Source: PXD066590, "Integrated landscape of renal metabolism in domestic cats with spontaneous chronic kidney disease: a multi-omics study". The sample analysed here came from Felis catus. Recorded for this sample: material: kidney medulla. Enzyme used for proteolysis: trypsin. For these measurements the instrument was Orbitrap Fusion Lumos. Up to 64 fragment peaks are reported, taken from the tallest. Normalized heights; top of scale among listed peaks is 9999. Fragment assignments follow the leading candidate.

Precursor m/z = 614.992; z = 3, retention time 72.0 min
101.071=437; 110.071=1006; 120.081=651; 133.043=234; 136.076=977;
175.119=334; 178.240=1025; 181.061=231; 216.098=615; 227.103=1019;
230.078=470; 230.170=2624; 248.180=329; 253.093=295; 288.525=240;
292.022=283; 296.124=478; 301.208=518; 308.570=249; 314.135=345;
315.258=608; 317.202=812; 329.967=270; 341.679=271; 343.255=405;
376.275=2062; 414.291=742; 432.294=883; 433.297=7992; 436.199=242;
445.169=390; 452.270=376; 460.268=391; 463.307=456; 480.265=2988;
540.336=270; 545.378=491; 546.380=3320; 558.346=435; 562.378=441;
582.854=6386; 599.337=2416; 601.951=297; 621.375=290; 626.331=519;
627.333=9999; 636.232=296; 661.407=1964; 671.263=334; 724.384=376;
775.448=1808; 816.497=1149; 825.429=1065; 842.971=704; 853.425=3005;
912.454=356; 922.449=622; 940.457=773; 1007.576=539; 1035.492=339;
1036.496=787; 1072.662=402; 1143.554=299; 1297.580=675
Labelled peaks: y1 +K(tmt) 376.275, y2 +G 433.297, y3 +I 546.380, y4 +D 661.407, y5 +N 775.448, b1 +(tmt)-S 317.202, b2 +Y 480.265, b3 +F 627.333, b4 +P 724.384, b5 +E 853.425, b6 +S 940.457, b9 +QND 1297.580, b6-18 922.449, a2 452.270, a3 599.337, a5 825.429, internal SQ 216.098, internal PE 227.103, internal ND 230.078, internal PES-18 296.124, internal PES 314.135, internal SQND 445.169, internal PESQND 671.263, imm(Q) 101.071, imm(F) 120.081, imm(Y) 136.076, intact tag 230.170
Best match: (tmt)-SYFPESQNDIGK(tmt) 99%
PTMs: a TMT 6/10/11-plex tag on the N-terminus and a TMT 6/10/11-plex tag on K12
Elemental formula: C77[13C]8H129N17[15N]2O26
Intensity explained: 68%
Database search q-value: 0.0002
Source protein: Ankyrin 3 (ANK3, A0ABI7YPN3)
Protein positions: 4378-4389
Measured neutral mass: 1841.954 Da
Residues whose order the peaks leave open: none